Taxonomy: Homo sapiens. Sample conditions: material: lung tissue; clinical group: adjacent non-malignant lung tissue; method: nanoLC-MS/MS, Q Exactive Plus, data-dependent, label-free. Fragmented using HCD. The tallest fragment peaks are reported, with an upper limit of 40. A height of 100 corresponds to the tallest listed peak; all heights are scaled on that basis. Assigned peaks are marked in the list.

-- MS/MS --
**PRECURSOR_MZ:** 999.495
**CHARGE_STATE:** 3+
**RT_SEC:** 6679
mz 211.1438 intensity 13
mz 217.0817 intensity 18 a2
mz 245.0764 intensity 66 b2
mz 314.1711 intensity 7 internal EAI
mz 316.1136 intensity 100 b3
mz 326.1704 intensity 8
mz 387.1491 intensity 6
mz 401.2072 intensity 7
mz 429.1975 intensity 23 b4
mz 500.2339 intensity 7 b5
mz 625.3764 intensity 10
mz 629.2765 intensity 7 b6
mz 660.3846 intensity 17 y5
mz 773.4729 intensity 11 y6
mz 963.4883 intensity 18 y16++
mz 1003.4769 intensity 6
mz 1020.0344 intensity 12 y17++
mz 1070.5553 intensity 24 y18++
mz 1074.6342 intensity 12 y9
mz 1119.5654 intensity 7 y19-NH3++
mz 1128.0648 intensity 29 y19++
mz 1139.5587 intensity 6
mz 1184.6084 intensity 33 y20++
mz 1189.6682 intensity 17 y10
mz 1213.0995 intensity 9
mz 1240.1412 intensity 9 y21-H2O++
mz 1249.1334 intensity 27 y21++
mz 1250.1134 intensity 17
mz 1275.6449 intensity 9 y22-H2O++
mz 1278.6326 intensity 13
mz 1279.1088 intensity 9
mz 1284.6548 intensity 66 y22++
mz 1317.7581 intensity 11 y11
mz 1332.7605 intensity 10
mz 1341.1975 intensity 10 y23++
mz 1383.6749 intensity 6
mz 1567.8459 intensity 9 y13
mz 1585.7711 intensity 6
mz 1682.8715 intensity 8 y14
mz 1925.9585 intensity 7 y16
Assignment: DEAIAELDTLNEDSYKDSTLIMQLLR (prob. 99%)
Calculated monoisotopic mass: 2995.4696 Da; Explained intensity: 82%; Cleavages seen: 16 of 25; Source protein: 14-3-3 protein theta (YWHAQ, P27348); Position in protein: 197-222; Observed mass: 2995.463 Da; Residues the ladder does not order: D1-E2, N11-E12, S14-Y15, S18-L20, M22-R26